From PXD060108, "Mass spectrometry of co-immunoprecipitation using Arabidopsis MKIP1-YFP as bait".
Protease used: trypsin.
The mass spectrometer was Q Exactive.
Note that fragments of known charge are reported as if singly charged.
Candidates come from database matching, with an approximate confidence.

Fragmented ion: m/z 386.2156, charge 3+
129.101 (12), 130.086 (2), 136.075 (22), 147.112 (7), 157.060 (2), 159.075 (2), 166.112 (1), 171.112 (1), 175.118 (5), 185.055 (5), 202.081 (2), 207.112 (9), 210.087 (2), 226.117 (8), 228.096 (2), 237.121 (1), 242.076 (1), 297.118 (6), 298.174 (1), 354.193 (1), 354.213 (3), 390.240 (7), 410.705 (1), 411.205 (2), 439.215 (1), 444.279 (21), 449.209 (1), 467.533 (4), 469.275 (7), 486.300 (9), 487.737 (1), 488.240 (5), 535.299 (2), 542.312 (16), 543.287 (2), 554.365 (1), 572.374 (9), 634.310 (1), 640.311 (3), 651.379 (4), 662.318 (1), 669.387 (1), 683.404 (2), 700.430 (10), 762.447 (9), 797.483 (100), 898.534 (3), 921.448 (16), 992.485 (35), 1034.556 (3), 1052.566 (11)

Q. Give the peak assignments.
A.
- 147.11: y1 +K
- 444.28: y4 +PSL
- 572.37: y5 +K
- 700.43: y6 +Q
- 797.48: y7 +P
- 898.53: y8 +T
- 535.30: y10^2 +NG
- 202.08: b2 +SN
- 129.10: y1-H2O
- 130.09: y1-NH3
- 554.37: y5-H2O
- 683.40: y6-NH3
- 390.24: y7-H2O^2
- 469.28: y9-H2O^2
- 1052.57: y10-NH3
- 185.06: b2-NH3
- 242.08: b3-NH3
- 159.08: internal GT
- 226.12: internal PQ
- 298.17: internal PSL
- 354.21: internal PQK
- 651.38: internal PQKPSL

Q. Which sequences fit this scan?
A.
1. SNGTPQKPSLK - 99%

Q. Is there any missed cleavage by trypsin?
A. No.

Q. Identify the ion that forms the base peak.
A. mz=797.483; ion=y7; description=the last 7 residues (PQKPSLK), charge 1+